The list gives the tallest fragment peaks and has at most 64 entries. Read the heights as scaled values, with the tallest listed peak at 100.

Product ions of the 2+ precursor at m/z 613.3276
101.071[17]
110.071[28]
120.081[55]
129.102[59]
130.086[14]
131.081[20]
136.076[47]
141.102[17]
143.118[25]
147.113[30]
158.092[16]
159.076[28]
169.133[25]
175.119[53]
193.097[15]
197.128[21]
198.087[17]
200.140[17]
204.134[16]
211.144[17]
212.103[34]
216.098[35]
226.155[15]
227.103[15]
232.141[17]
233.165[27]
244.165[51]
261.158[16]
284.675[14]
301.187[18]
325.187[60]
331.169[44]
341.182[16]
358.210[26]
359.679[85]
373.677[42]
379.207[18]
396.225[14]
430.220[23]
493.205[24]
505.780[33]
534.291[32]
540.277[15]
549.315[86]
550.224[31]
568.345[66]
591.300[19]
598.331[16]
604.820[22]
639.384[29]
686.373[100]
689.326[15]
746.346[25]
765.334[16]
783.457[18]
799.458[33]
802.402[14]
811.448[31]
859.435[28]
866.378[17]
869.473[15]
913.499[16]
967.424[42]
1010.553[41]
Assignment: [Carbamidomethyl]-TGPNLHGLFGR
Match confidence: strong, 90%
Molecular formula: C54H84N18O15
Precursor error: +3.5 ppm
Matched intensity: 37%
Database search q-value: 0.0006
Precursor neutral mass: 1224.641 Da
Labelled peaks:
101.071[17] (n/a)
110.071[28] (immonium H)
120.081[55] (immonium F)
129.102[59] (n/a)
130.086[14] (n/a)
131.081[20] (a1)
136.076[47] (n/a)
141.102[17] (n/a)
143.118[25] (n/a)
147.113[30] (n/a)
158.092[16] (y1-NH3)
159.076[28] (b1)
169.133[25] (n/a)
175.119[53] (y1)
193.097[15] (n/a)
197.128[21] (n/a)
198.087[17] (b2-H2O)
200.140[17] (n/a)
204.134[16] (n/a)
211.144[17] (n/a)
212.103[34] (n/a)
216.098[35] (b2)
226.155[15] (n/a)
227.103[15] (n/a)
232.141[17] (y2)
233.165[27] (n/a)
244.165[51] (n/a)
261.158[16] (n/a)
284.675[14] (n/a)
301.187[18] (n/a)
325.187[60] (internal PNL)
331.169[44] (n/a)
341.182[16] (n/a)
358.210[26] (n/a)
359.679[85] (n/a)
373.677[42] (n/a)
379.207[18] (y3)
396.225[14] (n/a)
430.220[23] (n/a)
493.205[24] (n/a)
505.780[33] (y9²⁺)
534.291[32] (y10²⁺)
540.277[15] (b5)
549.315[86] (y5)
550.224[31] (n/a)
568.345[66] (n/a)
591.300[19] (n/a)
598.331[16] (n/a)
604.820[22] (n/a)
639.384[29] (n/a)
686.373[100] (y6)
689.326[15] (n/a)
746.346[25] (n/a)
765.334[16] (n/a)
783.457[18] (n/a)
799.458[33] (y7)
802.402[14] (n/a)
811.448[31] (n/a)
859.435[28] (n/a)
866.378[17] (n/a)
869.473[15] (n/a)
913.499[16] (y8)
967.424[42] (n/a)
1010.553[41] (y9)

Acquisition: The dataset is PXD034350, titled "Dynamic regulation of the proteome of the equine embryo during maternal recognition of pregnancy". The sample was sourced from Equus caballus. Embryo samples concentrated on 10K Amicon filters, short SDS-PAGE, in-gel reduction, alkylation, LysC and trypsin digestion; nano-LC on a 50 cm C18 EasySpray column coupled to a Q Exactive HF-X, data-dependent acquisition, MaxQuant analysis. Protease for the digest: trypsin. Which fragmentation method? HCD.